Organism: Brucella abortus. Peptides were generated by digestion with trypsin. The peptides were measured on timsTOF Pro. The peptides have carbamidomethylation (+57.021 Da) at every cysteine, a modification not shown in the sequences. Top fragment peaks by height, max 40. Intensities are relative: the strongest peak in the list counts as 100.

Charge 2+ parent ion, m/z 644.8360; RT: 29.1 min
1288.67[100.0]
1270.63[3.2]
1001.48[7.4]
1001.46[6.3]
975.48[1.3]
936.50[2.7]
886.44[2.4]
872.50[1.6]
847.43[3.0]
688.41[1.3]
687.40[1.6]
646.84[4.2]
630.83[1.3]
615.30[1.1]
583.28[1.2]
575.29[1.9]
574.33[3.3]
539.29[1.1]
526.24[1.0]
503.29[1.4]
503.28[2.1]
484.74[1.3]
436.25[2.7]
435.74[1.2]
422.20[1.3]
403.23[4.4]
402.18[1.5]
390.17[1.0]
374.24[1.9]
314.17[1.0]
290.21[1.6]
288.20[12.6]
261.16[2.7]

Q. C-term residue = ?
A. Arginine, written R.

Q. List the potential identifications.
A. GFVDRVPDDLR
Reliability: 0.99
Runners-up: none

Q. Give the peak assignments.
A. 288.20 = y2; 403.23 = y3; 435.74 = y7++; 484.74 = y8-NH3++; 575.29 = b5; 615.30 = y5; 886.44 = b8; 1001.46 = b9; 1288.67 = precursor

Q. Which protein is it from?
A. Histidine--tRNA ligase (hisS, Q579Q8), residues 15 to 25.